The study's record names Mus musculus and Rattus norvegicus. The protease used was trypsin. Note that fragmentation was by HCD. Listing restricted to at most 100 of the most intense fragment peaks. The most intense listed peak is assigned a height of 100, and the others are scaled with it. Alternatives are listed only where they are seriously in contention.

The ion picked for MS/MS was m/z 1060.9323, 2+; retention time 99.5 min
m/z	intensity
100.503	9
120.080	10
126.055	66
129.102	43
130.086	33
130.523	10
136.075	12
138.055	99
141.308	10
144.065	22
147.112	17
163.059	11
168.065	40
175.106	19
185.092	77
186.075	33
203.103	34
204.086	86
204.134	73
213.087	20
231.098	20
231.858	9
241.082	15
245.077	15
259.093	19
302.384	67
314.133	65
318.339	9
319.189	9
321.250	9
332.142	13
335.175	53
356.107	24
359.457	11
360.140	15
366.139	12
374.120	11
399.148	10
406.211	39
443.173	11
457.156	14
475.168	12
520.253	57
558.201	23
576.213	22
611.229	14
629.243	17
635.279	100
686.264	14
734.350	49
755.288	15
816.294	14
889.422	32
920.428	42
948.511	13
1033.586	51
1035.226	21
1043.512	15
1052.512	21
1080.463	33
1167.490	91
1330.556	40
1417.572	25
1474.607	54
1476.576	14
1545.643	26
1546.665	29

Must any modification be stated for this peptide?
Reportable modification: yes; carbamidomethylation on C11.

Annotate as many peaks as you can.
y1-H2O+ (129.102) | y1-NH3+ (130.086) | Imm-Y (136.075) | y1+ (147.112) | a2+ (175.106) | b2-H2O+ (185.092) | b2+ (203.103) | y2+ (204.134) | int(TE-H2O) (213.087) | int(TE) (231.098) | int(EE-H2O) (241.082) | int(ED) (245.077) | int(EE) (259.093) | b3-H2O+ (314.133) | b3+ (332.142) | y3+ (335.175) | int(EED-H2O) (356.107) | int(TEE) (360.140) | int(EED) (374.120) | y4+ (406.211) | b4-H2O+ (443.173) | int(TEED) (475.168) | y5+ (520.253) | b5-H2O+ (558.201) | b5+ (576.213) | b6-H2O+ (629.243) | y6+ (635.279) | b7-H2O+ (686.264) | y7+ (734.350) | y8+ (920.428) | y9+ (1080.463) | y10+ (1167.490) | y11+ (1330.556) | y12+ (1417.572) | y13+ (1474.607) | y14+ (1545.643) | y14+ isotope (1546.665)

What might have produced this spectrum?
{"TTEEDAGSYSC[+57.0215]WVDNAMGK": "99%"}

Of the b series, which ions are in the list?
b2, b3 and b5.

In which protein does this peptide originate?
Neural cell adhesion molecule L1-like protein (Chl1, P70232, Mus musculus), residues 484 to 502.

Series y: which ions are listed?
y1, y2, y3, y4, y5, y6, y7, y8, y9, y10, y11, y12, y13 and y14.

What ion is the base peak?
m/z 635.279 represents y6+, namely the last 6 residues (DNAMGK), charge 1+.